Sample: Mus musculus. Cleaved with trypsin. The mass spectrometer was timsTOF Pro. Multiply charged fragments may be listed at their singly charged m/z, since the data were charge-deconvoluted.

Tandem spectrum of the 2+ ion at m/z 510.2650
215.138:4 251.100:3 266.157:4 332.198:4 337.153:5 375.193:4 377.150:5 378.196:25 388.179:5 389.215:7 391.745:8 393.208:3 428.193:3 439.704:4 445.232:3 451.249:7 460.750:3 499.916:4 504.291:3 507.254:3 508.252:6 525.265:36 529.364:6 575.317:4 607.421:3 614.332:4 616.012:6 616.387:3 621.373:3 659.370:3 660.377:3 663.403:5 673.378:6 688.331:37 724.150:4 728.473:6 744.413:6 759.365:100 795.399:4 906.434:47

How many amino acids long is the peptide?
The peptide is 9 residues long.

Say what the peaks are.
378.196 [y4+] | 525.265 [y5+] | 688.331 [y6+] | 759.365 [y7+] | 906.434 [y8+] | 332.198 [b3+] | 507.254 [y5-H2O+]

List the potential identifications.
IFAYFSGSK
P(correct): 99%

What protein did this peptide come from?
Thioredoxin domain-containing protein 17 (Txndc17, Q9CQM5), residues 27 to 35.

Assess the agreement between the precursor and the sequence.
The calculated m/z is 510.2635, so the error is +3.0 ppm.

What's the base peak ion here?
m/z 759.365 is labelled y7+, which refers to the last 7 residues (AYFSGSK), charge 1+.

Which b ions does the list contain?
b3.